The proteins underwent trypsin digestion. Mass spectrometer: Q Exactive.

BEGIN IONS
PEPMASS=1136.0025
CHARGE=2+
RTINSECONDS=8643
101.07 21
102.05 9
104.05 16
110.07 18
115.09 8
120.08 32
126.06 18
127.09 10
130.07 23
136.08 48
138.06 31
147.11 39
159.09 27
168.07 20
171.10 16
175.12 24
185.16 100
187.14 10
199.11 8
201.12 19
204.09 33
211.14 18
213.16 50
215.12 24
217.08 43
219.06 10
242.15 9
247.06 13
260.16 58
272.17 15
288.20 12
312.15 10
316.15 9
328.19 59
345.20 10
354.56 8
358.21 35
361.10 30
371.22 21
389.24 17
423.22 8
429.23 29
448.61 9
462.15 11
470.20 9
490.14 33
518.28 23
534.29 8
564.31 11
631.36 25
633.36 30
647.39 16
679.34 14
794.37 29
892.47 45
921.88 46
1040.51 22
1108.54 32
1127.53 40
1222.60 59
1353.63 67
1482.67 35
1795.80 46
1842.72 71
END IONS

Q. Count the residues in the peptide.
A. Peptide length = 19 residues.

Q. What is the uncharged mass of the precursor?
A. 2269.990 Da, i.e. (m/z − 1.00728) × 2.

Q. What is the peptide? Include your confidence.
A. IVDTPC[+45.9877]NEMNTDNFLEEIK
Chance of being right: 99%
Alternative assignments: nothing close

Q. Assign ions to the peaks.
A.
M immonium	104.05
F immonium	120.08
y1	147.11
a2	185.16
int TP	199.11
b2	213.16
int DT	217.08
int PC[+45.9877]-28	219.06
int PC[+45.9877]	247.06
int VDT	316.15
b3	328.19
int PC[+45.9877]N	361.10
y3-18	371.22
y3	389.24
b4	429.23
int TPC[+45.9877]N	462.15
int PC[+45.9877]NE	490.14
y4	518.28
y5	631.36
y7	892.47
y15(2+)	921.88
y9	1108.54
y10	1222.60
y11	1353.63
y12	1482.67

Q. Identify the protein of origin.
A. Aminopeptidase like 1 (NPEPL1, F1NSZ4), residues 184 to 202.